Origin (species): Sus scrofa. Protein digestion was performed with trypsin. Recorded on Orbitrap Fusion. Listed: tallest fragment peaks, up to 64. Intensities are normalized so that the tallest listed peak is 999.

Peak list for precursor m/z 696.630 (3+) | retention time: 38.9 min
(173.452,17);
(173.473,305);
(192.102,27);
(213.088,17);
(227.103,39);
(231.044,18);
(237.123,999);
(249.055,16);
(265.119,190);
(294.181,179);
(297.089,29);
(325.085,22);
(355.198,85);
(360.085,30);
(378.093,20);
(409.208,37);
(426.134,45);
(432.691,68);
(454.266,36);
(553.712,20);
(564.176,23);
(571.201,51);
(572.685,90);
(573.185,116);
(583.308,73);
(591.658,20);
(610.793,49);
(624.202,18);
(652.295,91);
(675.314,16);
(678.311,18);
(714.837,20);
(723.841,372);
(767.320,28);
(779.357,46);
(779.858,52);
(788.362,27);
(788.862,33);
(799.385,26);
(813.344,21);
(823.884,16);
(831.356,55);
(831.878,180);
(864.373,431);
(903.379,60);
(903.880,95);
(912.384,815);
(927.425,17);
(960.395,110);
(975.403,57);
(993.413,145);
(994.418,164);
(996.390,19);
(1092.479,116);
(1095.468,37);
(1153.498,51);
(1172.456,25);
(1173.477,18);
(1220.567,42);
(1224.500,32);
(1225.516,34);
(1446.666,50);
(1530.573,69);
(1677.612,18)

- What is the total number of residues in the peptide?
  Residues: 17.

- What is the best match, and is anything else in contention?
  TYC[+58.0055]SEPEKVEPDNEDFK (confident)

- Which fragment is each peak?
  213.088 [int PD]; 227.103 [int EP]; 231.044 [int C[+58.0055]S-H2O]; 237.123 [a2]; 249.055 [int C[+58.0055]S]; 265.119 [b2]; 294.181 [y2]; 297.089 [int YC[+58.0055]-CO]; 325.085 [int YC[+58.0055]]; 355.198 [int PEK]; 409.208 [y3]; 426.134 [b3]; 432.691 [y7 2+]; 454.266 [int PEKV]; 571.201 [int PDNED]; 583.308 [int PEKVE]; 610.793 [y10 2+]; 624.202 [b5-H2O]; 652.295 [y5]; 675.314 [y11 2+]; 714.837 [y12-H2O 2+]; 723.841 [y12 2+]; 767.320 [y6]; 779.357 [y13-H2O 2+]; 779.858 [y13-H2O 2+ iso1]; 788.362 [y13 2+]; 788.862 [y13 2+ iso1]; 831.878 [y14 2+]; 864.373 [y7]; 903.379 [y15-H2O 2+]; 903.880 [y15-NH3 2+]; 912.384 [y15 2+]; 975.403 [y8-H2O]; 993.413 [y8]; 994.418 [y8 iso1]; 996.390 [b8]; 1092.479 [y9]; 1095.468 [b9]; 1224.500 [b10]; 1446.666 [y12]

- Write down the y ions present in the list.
  y2, y3, y5, y6, y7, y8, y9, y10, y11, y12, y13, y14 and y15.

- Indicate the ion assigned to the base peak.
  The peak at m/z 237.123 is a2: the first 2 residues (TY), charge 1+, minus CO.

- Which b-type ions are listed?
  b2, b3, b8, b9 and b10.

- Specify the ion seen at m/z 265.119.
  mz=265.119; ion=b2; description=the first 2 residues (TY), charge 1+